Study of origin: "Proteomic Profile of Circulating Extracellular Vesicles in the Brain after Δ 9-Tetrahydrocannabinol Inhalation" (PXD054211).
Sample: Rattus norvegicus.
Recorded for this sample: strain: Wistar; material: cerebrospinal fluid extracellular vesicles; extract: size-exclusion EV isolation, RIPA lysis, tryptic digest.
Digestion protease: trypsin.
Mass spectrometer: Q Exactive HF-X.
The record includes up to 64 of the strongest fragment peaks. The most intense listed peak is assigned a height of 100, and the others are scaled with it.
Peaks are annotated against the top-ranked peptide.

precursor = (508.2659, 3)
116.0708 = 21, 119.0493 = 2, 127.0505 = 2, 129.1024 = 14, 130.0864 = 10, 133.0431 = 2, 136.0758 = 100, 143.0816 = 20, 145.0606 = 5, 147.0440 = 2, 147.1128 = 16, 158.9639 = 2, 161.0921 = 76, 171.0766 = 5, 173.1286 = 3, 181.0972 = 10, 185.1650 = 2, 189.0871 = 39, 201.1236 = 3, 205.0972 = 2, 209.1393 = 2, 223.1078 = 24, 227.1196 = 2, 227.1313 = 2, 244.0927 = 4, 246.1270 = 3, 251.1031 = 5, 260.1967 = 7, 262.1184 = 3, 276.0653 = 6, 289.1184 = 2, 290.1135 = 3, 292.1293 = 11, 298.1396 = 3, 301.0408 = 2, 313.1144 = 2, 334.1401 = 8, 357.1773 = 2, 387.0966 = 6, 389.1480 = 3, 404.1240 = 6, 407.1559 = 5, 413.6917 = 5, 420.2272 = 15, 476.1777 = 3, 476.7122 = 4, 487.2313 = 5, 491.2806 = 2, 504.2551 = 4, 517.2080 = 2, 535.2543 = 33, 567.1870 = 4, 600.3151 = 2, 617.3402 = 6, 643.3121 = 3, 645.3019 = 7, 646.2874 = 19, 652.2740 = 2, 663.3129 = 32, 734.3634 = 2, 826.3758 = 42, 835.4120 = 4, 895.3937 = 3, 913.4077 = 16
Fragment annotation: y1 at 147.1128, y4 at 491.2806, y6 at 734.3634, y7 at 835.4120, b5 at 504.2551, b6 at 617.3402, y1-H2O at 129.1024, y1-NH3 at 130.0864, b5-NH3 at 487.2313, b6-NH3 at 600.3151
Best hit: KGFGNIATNEDTKK
Probability: 90%
Formula: C65H107N19O23; Cleavages seen: 6 of 13; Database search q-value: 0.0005; Species: Rattus norvegicus; Order not shown by the fragments: K1-N5, N9-E10, D11-K13
Looks chimeric with: TSYQDC[Carbamidomethyl]IK [z=2] - b2 at 189.0871, y2 at 260.1967, y3 at 420.2272, y4 at 535.2543, y5 at 663.3129, y6 at 826.3758, y7 at 913.4077